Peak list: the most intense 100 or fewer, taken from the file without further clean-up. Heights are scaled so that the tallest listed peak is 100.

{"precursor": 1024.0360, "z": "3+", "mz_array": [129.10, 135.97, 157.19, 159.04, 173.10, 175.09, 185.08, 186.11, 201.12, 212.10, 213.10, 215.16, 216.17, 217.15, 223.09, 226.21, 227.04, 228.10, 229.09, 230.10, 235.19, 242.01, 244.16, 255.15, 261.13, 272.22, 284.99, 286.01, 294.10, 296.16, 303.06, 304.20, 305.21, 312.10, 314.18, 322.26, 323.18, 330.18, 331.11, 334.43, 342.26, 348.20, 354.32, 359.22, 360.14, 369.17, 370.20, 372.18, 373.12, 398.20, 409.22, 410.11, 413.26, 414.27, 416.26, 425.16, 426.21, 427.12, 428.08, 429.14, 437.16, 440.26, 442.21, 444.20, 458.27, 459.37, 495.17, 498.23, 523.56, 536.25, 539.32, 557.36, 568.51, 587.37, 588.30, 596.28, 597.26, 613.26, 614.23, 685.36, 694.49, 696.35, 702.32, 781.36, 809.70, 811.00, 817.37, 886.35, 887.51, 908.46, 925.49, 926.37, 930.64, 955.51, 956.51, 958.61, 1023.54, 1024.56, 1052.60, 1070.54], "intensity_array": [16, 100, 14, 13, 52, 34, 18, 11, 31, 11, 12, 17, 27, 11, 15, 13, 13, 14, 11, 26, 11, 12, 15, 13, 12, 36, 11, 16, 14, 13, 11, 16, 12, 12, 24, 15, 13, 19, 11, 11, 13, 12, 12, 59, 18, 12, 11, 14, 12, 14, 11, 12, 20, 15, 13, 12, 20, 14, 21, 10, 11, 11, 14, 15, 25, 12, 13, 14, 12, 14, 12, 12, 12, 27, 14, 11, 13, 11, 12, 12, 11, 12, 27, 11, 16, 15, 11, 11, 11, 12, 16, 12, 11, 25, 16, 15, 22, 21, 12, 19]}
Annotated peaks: nothing assigned
Match: no reliable match
Measured neutral mass: 3069.086 Da

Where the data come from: The material is from Mus musculus. Measurements were performed with Orbitrap Fusion Lumos as the instrument. Fragment tolerance: 0.5 m/z.